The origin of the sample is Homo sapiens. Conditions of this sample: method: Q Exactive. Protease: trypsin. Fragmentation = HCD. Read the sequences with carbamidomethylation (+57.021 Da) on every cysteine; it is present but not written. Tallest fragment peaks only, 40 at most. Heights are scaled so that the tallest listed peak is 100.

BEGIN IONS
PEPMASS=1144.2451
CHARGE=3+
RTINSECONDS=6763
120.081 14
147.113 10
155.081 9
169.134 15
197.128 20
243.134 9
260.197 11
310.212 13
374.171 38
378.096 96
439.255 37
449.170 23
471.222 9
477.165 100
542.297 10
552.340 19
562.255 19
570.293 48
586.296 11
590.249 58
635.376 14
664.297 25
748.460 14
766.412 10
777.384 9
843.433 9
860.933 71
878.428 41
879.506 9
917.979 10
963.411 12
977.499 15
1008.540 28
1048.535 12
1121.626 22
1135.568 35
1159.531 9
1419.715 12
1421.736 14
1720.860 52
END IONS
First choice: DDM(+15.99)VLPFEPVPVIEIPGFGNLSAVTICDELK (0.99)
Modified residues: oxidation on M3
Calculated monoisotopic mass: 3429.7088 Da
Error: +1.4 ppm
Species: Homo sapiens
Fragment assignments: 147.113 [y1] | 260.197 [y2] | 664.297 [y5] | 777.384 [y6] | 878.428 [y7] | 977.499 [y8] | 1048.535 [y9] | 1135.568 [y10] | 1419.715 [y13] | 1720.860 [y16] | 860.933 [y16²⁺] | 378.096 [b3] | 477.165 [b4] | 590.249 [b5] | 963.411 [b8] | 1159.531 [b10] | 449.170 [a4] | 562.255 [a5] | 155.081 [internal PG] | 169.134 [internal PV-CO] | 197.128 [internal PV] | 243.134 [internal IE] | 310.212 [internal VLP] | 374.171 [internal PFE] | 439.255 [internal PVIE] | 471.222 [internal PFEP] | 552.340 [internal PVIEI] | 570.293 [internal PFEPV] | 586.296 [internal PGFGNL] | 635.376 [internal PVPVIE] | 120.081 [imm. F]